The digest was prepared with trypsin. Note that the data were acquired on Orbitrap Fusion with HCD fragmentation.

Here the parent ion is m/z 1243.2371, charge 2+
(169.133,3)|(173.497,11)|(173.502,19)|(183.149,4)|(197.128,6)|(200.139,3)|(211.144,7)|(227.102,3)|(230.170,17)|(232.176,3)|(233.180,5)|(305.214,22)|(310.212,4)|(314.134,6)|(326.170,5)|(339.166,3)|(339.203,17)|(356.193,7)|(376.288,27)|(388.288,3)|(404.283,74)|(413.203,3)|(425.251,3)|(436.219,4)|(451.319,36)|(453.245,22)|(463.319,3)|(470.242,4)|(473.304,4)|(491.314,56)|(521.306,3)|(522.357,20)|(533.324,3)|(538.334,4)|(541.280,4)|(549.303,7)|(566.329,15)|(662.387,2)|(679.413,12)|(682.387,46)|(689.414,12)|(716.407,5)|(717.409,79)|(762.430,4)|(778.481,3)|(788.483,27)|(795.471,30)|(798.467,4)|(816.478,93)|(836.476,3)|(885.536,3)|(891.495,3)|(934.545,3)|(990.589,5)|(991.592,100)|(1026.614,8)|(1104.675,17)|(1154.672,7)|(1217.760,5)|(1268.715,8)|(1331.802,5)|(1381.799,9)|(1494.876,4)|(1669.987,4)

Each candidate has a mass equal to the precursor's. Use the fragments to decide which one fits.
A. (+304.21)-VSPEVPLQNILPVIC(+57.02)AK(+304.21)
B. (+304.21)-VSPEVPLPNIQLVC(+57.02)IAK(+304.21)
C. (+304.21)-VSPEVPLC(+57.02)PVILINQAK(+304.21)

The answer is A.

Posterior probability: 99%
Assignments:
451.319 → y1
522.357 → y2
682.387 → y3
795.471 → y4
991.592 → y6
1104.675 → y7
1217.760 → y8
1331.802 → y9
1669.987 → y12
404.283 → b1
491.314 → b2
717.409 → b4
816.478 → b5
1026.614 → b7
1154.672 → b8
1268.715 → b9
1381.799 → b10
1494.876 → b11
473.304 → b2-H2O
798.467 → b5-H2O
376.288 → a1
463.319 → a2
689.414 → a4
788.483 → a5
169.133 → internal VP-CO
183.149 → internal PL-CO
197.128 → internal VP
211.144 → internal PL
227.102 → internal PE
310.212 → internal VPL
314.134 → internal SPE
326.170 → internal PEV
339.203 → internal PLQ
356.193 → internal LQN
413.203 → internal SPEV
453.245 → internal PLQN
470.242 → internal PVIC(+57.02)
541.280 → internal PVIC(+57.02)A
566.329 → internal PLQNI
679.413 → internal PLQNIL
305.214 → tag ion